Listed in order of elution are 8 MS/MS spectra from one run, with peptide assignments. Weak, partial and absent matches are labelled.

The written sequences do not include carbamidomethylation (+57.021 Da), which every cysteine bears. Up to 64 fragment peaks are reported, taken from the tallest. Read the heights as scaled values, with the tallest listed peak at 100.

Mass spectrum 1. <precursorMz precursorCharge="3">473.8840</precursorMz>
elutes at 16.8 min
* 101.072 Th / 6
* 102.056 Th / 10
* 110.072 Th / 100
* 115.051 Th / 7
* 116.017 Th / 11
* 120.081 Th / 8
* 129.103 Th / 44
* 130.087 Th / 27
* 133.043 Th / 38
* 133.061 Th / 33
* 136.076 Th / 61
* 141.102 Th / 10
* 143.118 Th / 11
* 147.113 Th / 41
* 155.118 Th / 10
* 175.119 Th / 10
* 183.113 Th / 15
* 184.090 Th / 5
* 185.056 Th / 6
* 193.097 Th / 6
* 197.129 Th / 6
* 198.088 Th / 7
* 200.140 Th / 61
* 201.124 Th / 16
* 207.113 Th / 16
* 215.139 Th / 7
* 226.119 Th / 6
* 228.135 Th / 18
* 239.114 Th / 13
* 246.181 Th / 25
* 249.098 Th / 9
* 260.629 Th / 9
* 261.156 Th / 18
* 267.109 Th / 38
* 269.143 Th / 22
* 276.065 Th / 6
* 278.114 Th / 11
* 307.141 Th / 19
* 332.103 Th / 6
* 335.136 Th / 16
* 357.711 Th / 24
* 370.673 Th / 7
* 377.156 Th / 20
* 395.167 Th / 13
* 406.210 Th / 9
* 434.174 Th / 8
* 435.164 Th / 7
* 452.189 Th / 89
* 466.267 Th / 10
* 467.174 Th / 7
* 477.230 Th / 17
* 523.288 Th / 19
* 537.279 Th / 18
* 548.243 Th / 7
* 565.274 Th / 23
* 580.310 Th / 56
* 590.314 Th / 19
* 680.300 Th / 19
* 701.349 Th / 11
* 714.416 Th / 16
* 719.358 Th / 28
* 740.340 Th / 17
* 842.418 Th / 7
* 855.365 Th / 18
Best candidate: HEQGIDCGGGYVK
Probability correct: 99%
Elemental formula: C59H90N18O21S | Calculated mass: 1418.6249 Da | Neutral mass: 1418.630 Da
Ion assignments: immonium Q 101.072, immonium E 102.056, immonium H 110.072, internal-GG 115.051, y1-H2O 129.103, y1-NH3 130.087, immonium C(cam) 133.043, immonium Y 136.076, y1 147.113, b3^2+ 198.088, a2 239.114, y2 246.181, b2-H2O 249.098, b2 267.109, internal-DC 276.065, internal-GGY 278.114, internal-CGGG 332.103, internal-GGGY 335.136, y7^2+ 370.673, b3-H2O 377.156, b3 395.167, b4-H2O 434.174, b4-NH3 435.164, b4 452.189, y4 466.267, y5 523.288, a5 537.279, b5-NH3 548.243, b5 565.274, y6 580.310, b6 680.300, y7 740.340, y8 855.365

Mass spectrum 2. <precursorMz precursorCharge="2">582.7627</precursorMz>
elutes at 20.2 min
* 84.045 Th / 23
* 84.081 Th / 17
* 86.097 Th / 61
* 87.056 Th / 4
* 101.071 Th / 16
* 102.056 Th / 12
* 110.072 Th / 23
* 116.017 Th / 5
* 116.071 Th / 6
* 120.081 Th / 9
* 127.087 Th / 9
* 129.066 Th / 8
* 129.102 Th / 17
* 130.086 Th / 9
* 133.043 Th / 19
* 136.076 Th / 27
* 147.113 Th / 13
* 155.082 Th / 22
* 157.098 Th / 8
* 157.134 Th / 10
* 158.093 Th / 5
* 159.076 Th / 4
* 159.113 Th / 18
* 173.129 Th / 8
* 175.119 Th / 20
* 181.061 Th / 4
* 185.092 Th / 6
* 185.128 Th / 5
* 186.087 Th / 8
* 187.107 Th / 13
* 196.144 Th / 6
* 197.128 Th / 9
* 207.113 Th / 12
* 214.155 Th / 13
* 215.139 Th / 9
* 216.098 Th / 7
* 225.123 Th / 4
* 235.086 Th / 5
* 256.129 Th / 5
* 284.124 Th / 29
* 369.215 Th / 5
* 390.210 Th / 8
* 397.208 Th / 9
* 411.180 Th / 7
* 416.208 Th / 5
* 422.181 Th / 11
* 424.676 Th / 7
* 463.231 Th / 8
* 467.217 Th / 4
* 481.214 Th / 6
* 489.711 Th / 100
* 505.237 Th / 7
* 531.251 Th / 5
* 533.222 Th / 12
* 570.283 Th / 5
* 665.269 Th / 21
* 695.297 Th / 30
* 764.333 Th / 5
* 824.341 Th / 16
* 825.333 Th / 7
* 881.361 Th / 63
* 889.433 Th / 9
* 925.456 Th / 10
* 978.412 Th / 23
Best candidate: VSPGELCSCR
Probability correct: 99%
Elemental formula: C45H77N15O17S2 | Calculated mass: 1163.5063 Da | Neutral mass: 1163.511 Da
Ion assignments: immonium E-H2O 84.045, immonium L/I 86.097, immonium E 102.056, internal-PG-CO 127.087, immonium C(cam) 133.043, internal-PG 155.082, internal-SP-CO 157.098, y1-NH3 158.093, a2 159.113, y1 175.119, internal-SP 185.092, b2 187.107, internal-PGE 284.124, internal-PGEL 397.208, y3 422.181, y8^2+ 489.711, y9^2+ 533.222, y5 695.297, y6 824.341, y7 881.361, y8 978.412

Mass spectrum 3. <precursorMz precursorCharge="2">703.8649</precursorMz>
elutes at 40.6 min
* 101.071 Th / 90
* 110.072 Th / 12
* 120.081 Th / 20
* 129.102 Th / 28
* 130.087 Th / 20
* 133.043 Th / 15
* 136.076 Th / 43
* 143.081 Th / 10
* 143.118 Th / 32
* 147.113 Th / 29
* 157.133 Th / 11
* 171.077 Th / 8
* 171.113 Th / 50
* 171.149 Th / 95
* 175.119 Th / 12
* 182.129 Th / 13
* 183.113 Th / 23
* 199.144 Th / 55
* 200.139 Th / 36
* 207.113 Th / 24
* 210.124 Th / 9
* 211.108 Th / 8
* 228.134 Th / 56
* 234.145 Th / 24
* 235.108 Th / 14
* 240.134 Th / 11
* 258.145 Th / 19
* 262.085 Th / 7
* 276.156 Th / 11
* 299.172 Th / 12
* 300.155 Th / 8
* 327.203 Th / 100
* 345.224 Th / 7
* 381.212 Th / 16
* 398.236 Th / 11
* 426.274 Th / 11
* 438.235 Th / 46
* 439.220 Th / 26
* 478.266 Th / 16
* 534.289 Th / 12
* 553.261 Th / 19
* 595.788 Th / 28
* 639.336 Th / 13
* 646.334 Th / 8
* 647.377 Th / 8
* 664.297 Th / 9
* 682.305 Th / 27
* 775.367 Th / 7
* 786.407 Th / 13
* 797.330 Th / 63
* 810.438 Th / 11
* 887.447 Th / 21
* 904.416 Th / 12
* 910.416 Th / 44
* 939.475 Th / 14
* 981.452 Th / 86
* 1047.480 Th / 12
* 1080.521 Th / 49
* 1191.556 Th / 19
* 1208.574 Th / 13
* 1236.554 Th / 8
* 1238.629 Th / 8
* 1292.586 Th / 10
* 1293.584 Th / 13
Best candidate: NVIVAPGNGGHSER
Probability correct: 65%
Runners-up: NIVVAPGNGGHSER (prob. 25%)
These differ by one swap of neighbours.
Neutral mass: 1405.715 Da
Ion assignments for the leading candidate: immonium H 110.072, y1 175.119, b3 327.203, b4 426.274, y9 910.416, y10 981.452, y11 1080.521
Probably mixed in: IGSTCTFSIYEK (2+), giving y1 147.113, b2 171.113, b3 258.145, y2 276.156, y3 439.220, y5 639.336, y6 786.407, y8 1047.480, y11 1292.586

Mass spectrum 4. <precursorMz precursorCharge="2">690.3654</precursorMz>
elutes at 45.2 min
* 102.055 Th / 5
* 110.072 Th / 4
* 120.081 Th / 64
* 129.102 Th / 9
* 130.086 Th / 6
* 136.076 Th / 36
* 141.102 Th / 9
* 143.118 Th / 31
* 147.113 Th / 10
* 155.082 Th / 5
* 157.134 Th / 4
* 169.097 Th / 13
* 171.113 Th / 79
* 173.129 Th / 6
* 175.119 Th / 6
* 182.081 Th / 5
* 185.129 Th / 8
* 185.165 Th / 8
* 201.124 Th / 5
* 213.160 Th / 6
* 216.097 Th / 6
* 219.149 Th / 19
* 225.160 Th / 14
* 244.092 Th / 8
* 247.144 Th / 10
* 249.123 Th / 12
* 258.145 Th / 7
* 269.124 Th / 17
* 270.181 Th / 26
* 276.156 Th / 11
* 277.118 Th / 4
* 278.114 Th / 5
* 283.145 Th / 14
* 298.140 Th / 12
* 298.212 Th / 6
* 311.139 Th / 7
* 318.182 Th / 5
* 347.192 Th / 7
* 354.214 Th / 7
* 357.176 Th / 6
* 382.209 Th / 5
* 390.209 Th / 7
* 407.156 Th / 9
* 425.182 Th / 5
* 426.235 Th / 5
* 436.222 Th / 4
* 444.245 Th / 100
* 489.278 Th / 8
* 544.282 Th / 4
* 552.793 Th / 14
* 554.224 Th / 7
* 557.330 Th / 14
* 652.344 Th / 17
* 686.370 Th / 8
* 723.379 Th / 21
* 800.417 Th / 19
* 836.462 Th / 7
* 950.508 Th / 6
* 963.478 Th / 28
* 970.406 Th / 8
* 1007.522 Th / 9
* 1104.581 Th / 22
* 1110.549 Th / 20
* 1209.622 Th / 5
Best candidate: VAVFYNELPAEK
Probability correct: 99%
Elemental formula: C65H98N14O19 | Calculated mass: 1378.7133 Da | Neutral mass: 1378.716 Da
Ion assignments: immonium E 102.055, immonium F 120.081, y1-H2O 129.102, y1-NH3 130.086, immonium Y 136.076, internal-PA-CO 141.102, a2 143.118, y1 147.113, internal-PA 169.097, b2 171.113, internal-NE-CO 216.097, internal-VF-CO 219.149, internal-NE 244.092, internal-VF 247.144, y2-H2O 258.145, b3 270.181, y2 276.156, internal-YN 278.114, internal-FY-CO 283.145, internal-PAE 298.140, internal-FY 311.139, internal-AVF 318.182, y3 347.192, internal-NEL 357.176, internal-YNE 407.156, internal-FYN 425.182, y4-H2O 426.235, y4 444.245, internal-FYNE 554.224, y5 557.330, y6 686.370, y7 800.417, y8 963.478, b10 1104.581, y9 1110.549, y10 1209.622
Probably mixed in: FEPGNLAYVTGGR (2+), giving y1 175.119, b2 277.118, y4 390.209, y5 489.278, y6 652.344, y7 723.379, y8 836.462, y9 950.508, y10 1007.522

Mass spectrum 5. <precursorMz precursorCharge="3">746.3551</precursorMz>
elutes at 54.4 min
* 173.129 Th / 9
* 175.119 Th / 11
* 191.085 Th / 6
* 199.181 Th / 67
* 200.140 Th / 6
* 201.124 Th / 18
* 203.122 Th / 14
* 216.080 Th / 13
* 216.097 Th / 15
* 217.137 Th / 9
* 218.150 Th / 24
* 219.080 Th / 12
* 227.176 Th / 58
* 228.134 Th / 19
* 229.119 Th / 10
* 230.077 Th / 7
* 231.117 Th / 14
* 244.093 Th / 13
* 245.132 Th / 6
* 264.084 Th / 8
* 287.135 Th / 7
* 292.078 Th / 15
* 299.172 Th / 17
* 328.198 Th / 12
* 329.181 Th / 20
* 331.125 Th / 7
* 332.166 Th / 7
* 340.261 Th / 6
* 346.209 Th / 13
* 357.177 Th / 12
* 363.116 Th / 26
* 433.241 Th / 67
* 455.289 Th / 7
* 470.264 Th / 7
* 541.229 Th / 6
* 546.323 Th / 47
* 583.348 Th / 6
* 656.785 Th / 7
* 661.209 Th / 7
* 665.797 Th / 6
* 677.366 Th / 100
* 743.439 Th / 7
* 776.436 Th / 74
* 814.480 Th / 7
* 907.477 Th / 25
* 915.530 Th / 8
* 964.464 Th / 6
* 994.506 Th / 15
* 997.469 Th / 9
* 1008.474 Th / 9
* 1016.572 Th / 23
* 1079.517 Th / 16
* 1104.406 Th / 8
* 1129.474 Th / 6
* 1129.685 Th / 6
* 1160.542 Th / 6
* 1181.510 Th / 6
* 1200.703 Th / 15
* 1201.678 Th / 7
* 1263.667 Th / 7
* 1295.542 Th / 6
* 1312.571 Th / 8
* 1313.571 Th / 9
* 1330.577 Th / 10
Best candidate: LIIDQSDNDDNSMVMLSQAK
Probability correct: 99%
Elemental formula: C91H153N25O36S2 | Calculated mass: 2236.0351 Da | Neutral mass: 2236.043 Da
Ion assignments: internal-SM-CO 191.085, a2 199.181, y2-H2O 200.140, y2-NH3 201.124, internal-MV-CO 203.122, internal-QS 216.097, internal-ML-CO 217.137, y2 218.150, internal-SM 219.080, b2 227.176, internal-ID 229.119, internal-DN 230.077, internal-MV 231.117, internal-DQ 244.093, internal-ML 245.132, internal-SQA 287.135, y3-H2O 328.198, y3-NH3 329.181, internal-DQS 331.125, internal-MLS 332.166, b3 340.261, y3 346.209, internal-IDQ 357.177, y4 433.241, b4 455.289, internal-IIDQ 470.264, y5 546.323, b5 583.348, y6 677.366, y7 776.436, y8 907.477, y9 994.506, b12-H2O 1312.571, b12-H2O M+1 1313.571, b12 1330.577
Probably mixed in: CMALTTAVLVGEAR (2+), giving y1 175.119, b2 292.078, b3 363.116, y7 743.439, y8 814.480, y9 915.530, y10 1016.572, y12 1200.703

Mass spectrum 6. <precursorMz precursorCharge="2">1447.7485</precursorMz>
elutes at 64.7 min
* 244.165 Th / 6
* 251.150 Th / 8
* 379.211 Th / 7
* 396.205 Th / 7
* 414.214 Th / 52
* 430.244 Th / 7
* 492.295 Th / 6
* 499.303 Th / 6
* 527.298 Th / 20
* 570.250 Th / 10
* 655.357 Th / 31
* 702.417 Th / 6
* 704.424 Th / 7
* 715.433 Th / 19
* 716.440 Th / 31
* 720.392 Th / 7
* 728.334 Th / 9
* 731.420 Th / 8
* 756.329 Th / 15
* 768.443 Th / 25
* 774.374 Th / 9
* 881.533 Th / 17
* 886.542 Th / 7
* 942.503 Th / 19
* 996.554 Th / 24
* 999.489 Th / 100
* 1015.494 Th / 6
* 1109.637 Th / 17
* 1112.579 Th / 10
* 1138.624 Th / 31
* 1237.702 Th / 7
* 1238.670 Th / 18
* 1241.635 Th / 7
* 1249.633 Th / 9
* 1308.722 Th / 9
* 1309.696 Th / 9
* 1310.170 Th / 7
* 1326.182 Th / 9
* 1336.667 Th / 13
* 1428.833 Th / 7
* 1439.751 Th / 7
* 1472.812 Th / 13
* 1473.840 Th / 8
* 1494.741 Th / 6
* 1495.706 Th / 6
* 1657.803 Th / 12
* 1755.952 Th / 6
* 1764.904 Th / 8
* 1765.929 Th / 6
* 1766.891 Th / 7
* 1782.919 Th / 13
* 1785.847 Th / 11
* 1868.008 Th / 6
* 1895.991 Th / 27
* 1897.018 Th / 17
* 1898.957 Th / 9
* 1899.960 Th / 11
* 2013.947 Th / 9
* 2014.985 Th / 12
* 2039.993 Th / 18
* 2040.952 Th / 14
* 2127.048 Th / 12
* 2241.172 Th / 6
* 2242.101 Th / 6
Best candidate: YIHLQLIDIQYSASHIPQSEQWPK
Probability correct: 99%
Elemental formula: C134H200N34O38 | Calculated mass: 2893.4763 Da | Neutral mass: 2893.482 Da
Ion assignments: y2 244.165, internal-IH 251.150, internal-HLQ 379.211, b3-H2O 396.205, b3 414.214, y3 430.244, internal-IHLQ 492.295, a4 499.303, b4 527.298, internal-PQSEQ 570.250, b5 655.357, internal-PQSEQW 756.329, b6 768.443, y6 774.374, b7 881.533, b8 996.554, y8 999.489, b9 1109.637, y9 1112.579, b10 1237.702, y10 1249.633, y22^2+ 1309.696, b22^2+ 1326.182, y11 1336.667, y13 1494.741, y14 1657.803, b15-H2O 1764.904, b15 1782.919, y15 1785.847, a16 1868.008, b16 1895.991, y16 1898.957, y16 M+1 1899.960, y17 2013.947, y18 2127.048

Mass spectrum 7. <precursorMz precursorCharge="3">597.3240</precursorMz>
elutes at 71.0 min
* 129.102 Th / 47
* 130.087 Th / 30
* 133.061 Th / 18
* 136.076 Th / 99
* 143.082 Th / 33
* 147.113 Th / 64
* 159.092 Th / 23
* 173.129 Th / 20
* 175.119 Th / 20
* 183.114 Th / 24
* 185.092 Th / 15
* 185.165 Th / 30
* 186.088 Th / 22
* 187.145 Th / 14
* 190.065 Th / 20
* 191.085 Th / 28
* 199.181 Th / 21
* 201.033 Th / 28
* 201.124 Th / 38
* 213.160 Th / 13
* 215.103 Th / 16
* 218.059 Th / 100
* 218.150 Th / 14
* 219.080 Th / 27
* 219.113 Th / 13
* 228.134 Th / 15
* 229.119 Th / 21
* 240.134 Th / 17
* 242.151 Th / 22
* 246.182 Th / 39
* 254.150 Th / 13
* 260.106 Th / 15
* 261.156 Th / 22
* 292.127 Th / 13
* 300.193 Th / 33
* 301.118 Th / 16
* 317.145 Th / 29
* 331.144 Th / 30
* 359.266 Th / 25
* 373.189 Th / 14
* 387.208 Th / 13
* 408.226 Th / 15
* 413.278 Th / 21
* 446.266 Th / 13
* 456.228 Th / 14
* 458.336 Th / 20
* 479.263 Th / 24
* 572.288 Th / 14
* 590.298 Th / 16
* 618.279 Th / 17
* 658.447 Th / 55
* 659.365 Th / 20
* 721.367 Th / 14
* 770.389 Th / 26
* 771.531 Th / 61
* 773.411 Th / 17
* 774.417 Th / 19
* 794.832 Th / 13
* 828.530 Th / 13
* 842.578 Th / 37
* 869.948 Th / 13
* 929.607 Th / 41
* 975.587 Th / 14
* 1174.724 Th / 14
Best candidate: GCIVDANMSALSLVIVK
Probability correct: 99%
Elemental formula: C77H136N20O24S2 | Calculated mass: 1788.9478 Da | Neutral mass: 1788.950 Da
Ion assignments: y1-H2O 129.102, y1-NH3 130.087, y1 147.113, a2 190.065, b2 218.059, y2 246.182, internal-SLV 300.193, b3 331.144, y3 359.266, internal-CIV 373.189, y8-NH3^2+ 413.278, y4 458.336, y6 658.447, y7 771.531, y8 842.578, y9 929.607

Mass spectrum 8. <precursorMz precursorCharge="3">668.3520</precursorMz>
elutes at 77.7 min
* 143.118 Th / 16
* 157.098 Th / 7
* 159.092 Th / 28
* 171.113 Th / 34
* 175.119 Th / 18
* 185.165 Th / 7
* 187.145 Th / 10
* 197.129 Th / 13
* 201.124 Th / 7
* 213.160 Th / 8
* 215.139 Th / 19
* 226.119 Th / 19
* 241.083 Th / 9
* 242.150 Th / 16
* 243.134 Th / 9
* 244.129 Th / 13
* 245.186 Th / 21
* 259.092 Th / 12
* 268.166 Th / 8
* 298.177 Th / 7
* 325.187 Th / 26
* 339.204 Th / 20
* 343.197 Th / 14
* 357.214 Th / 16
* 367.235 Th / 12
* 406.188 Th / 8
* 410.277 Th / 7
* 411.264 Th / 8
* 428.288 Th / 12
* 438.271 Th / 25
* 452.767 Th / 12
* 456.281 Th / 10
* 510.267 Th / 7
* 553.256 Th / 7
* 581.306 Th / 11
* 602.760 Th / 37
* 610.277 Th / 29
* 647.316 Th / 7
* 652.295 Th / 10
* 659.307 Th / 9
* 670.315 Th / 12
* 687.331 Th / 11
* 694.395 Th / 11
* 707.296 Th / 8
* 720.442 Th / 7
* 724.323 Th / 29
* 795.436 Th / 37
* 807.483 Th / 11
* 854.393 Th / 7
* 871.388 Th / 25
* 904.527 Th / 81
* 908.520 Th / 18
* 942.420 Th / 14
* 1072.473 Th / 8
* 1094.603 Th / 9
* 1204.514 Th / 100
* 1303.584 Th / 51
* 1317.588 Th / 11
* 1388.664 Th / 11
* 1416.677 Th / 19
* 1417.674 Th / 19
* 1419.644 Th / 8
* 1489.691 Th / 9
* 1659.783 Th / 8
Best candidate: VAATLPSDEELRDFDVLI
Probability correct: 90%
Elemental formula: C89H143N21O31 | Calculated mass: 2002.0259 Da | Neutral mass: 2002.034 Da
Ion assignments: a2 143.118, b2 171.113, b3 242.150, y2 245.186, b4-H2O 325.187, b4 343.197, a5 428.288, b5-H2O 438.271, b5 456.281, b15 1659.783
Probably mixed in: QTTVQEIEEAFNGFCAR (3+), giving y1 175.119, y3 406.188, y4 553.256, y5 610.277, b6 687.331, y6 724.323, y7 871.388, y8 942.420

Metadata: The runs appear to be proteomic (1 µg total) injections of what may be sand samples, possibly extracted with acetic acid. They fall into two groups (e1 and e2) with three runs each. Proteins were subjected to digestion with trypsin. Peptide fragmentation: HCD.